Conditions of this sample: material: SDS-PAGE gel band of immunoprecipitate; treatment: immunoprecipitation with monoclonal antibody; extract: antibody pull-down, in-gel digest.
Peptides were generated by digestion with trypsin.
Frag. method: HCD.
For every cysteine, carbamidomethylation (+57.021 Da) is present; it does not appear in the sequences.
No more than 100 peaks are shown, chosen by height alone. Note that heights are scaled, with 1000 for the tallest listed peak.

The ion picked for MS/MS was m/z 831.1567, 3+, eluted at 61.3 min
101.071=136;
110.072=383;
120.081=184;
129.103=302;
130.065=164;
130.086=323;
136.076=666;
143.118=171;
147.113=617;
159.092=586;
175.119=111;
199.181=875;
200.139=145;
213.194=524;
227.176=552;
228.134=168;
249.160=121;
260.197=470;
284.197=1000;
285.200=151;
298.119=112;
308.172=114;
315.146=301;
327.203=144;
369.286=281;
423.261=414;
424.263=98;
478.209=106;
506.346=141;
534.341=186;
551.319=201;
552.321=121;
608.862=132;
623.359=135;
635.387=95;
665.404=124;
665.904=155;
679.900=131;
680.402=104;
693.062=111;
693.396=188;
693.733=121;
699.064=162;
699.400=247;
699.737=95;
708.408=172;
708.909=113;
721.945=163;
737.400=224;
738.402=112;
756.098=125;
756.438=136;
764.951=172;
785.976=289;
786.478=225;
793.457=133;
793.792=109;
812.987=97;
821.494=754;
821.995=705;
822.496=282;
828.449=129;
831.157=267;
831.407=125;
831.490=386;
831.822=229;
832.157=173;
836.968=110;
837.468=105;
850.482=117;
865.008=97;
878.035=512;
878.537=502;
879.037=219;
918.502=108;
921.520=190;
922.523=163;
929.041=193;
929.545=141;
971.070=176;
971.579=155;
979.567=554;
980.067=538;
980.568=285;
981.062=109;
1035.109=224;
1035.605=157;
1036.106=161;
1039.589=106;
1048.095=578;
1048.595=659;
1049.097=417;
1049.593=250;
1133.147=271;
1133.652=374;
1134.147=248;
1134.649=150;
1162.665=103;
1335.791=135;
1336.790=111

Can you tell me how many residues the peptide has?
Residue count: 21.

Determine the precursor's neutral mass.
2490.448 Da; that is (m/z − 1.00728) times 3.

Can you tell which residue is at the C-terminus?
Lysine (K)

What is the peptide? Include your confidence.
- LLGIHTQTRPVIIQALWQYIK (prob. 99%)

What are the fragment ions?
101.071 [immonium Q]; 110.072 [immonium H]; 129.103 [y1-H2O]; 130.086 [y1-NH3]; 136.076 [immonium Y]; 147.113 [y1]; 159.092 [immonium W]; 199.181 [a2]; 227.176 [b2]; 260.197 [y2]; 284.197 [b3]; 285.200 [b3 isotope]; 308.172 [internal GIH]; 315.146 [internal WQ]; 423.261 [y3]; 424.263 [y3 isotope]; 478.209 [internal WQY]; 506.346 [a5]; 534.341 [b5]; 551.319 [y4]; 552.321 [y4 isotope]; 608.862 [b11 2+]; 635.387 [b6]; 665.404 [b12 2+]; 665.904 [b12 2+ isotope]; 721.945 [b13 2+]; 737.400 [y5]; 738.402 [y5 isotope]; 785.976 [b14 2+]; 786.478 [b14 2+ isotope]; 793.457 [y20 3+]; 793.792 [y20 3+ isotope]; 812.987 [b15-NH3 2+]; 821.494 [b15 2+]; 821.995 [b15 2+ isotope]; 822.496 [b15 2+ 2nd isotope]; 831.157 [precursor 3+]; 831.490 [precursor 3+ isotope]; 831.822 [precursor 3+ 2nd isotope]; 832.157 [precursor 3+ 3rd isotope]; 850.482 [y6]; 865.008 [y14 2+]; 878.035 [b16 2+]; 878.537 [b16 2+ isotope]; 879.037 [b16 2+ 2nd isotope]; 921.520 [y7]; 922.523 [y7 isotope]; 929.041 [y15 2+]; 929.545 [y15 2+ isotope]; 971.070 [b17 2+]; 971.579 [b17 2+ isotope]; 979.567 [y16 2+]; 980.067 [y16 2+ isotope]; 980.568 [y16 2+ 2nd isotope]; 981.062 [y16 2+ 3rd isotope]; 1035.109 [b18 2+]; 1035.605 [b18 2+ isotope]; 1036.106 [b18 2+ 2nd isotope]; 1048.095 [y17 2+]; 1048.595 [y17 2+ isotope]; 1049.097 [y17 2+ 2nd isotope]; 1049.593 [y17 2+ 3rd isotope]; 1133.147 [y19 2+]; 1133.652 [y19 2+ isotope]; 1134.147 [y19 2+ 2nd isotope]; 1134.649 [y19 2+ 3rd isotope]; 1162.665 [y9]